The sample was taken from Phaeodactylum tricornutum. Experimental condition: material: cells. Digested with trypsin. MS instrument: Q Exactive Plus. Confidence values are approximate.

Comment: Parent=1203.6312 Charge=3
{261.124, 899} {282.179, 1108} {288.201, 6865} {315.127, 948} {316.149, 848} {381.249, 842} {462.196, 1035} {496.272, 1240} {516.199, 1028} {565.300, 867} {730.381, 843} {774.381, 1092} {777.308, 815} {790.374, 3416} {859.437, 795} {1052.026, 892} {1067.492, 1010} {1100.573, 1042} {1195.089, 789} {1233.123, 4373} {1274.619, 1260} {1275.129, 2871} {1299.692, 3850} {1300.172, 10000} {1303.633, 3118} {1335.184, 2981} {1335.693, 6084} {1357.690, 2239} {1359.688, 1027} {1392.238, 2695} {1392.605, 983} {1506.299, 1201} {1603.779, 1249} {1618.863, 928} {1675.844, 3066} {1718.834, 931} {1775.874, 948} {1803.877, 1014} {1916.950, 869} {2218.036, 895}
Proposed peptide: VVAQNSDLLAPIAVDSVLSLMDKELQENNVDLR, 90%
Elemental formula: C155H262N42O54S; Theoretical neutral mass: 3607.8767 Da; Precursor error: -1.4 ppm; From protein: T-complex protein 1 subunit delta (PHATRDRAFT_30446, B7GB02)
Fragment ions: y2 = 288.201, y6 = 730.381, y7 = 859.437, y9 = 1100.573, y11 = 1357.690, y13 = 1603.779, y15 = 1803.877, y16 = 1916.950, y18(2+) = 1052.026, y23(2+) = 1299.692, y24(2+) = 1335.184, internal LAP = 282.179, internal SDL = 316.149, internal PIAV = 381.249, internal PIAVD = 496.272, y24(2+)+i = 1335.693